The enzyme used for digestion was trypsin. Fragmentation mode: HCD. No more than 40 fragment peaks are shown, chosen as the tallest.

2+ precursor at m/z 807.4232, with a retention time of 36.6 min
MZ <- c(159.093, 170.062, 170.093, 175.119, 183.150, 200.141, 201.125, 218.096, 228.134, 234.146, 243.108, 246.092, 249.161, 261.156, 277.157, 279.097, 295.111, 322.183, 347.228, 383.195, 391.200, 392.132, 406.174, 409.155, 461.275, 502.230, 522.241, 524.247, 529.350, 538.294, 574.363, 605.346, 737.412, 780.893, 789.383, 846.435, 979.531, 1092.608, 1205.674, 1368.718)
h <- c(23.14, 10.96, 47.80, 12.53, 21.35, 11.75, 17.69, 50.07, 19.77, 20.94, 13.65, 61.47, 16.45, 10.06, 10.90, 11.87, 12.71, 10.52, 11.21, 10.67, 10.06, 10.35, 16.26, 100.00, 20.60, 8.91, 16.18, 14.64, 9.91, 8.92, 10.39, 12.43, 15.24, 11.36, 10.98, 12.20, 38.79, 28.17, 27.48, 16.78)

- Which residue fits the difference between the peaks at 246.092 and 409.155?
  For a gap of 163.063, the match is tyrosine (Y), with residue mass 163.063.

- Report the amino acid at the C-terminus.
  Lysine [K].

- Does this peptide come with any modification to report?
  No, none.

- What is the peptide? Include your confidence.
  {"NMYLINQYINLSK": "very high, 99%"}

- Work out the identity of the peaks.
  200.141 internal-IN-CO, 201.125 internal-LS, 218.096 a2, 228.134 internal-IN, 234.146 y2, 243.108 internal-NQ, 246.092 b2, 249.161 internal-YL-CO, 277.157 internal-YL, 295.111 internal-MY, 347.228 y3, 391.200 internal-YIN, 392.132 b3-NH3, 406.174 internal-NQY, 409.155 b3, 461.275 y4, 522.241 b4, 538.294 y9-NH3(2+), 574.363 y5, 737.412 y6, 979.531 y8, 1092.608 y9, 1205.674 y10

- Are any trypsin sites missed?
  No missed sites.